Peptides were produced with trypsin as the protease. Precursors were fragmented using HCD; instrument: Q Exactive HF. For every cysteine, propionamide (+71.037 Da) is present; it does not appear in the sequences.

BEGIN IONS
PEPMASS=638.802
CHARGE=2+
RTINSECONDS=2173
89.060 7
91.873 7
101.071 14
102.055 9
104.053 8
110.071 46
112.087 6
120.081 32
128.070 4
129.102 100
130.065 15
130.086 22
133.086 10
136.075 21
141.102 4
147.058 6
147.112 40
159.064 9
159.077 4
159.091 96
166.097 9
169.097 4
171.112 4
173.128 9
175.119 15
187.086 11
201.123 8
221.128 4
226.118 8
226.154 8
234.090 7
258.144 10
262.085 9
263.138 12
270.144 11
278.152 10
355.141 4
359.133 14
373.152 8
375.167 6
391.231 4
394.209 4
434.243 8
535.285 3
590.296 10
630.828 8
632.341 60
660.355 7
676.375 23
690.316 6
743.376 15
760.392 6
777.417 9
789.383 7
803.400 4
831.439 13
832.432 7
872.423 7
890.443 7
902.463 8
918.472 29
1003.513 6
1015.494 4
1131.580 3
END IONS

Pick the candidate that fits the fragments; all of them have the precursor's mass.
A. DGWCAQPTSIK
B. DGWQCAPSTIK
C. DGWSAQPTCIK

Answer: C (DGWSAQPTCIK). Matched fragment ions of the b and y series: 3 for A, 3 for B and 8 for C.

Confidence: secure
Annotation: imm Q at 101.07; y1-18 at 129.10; y1-17 at 130.09; y1 at 147.11; imm W at 159.09; internal PTC-18 at 355.14; b3 at 359.13; internal PTC at 373.15; y3 at 434.24; y4 at 535.29; y5 at 632.34; y6-17 at 743.38; y6 at 760.39; y7 at 831.44; y8 at 918.47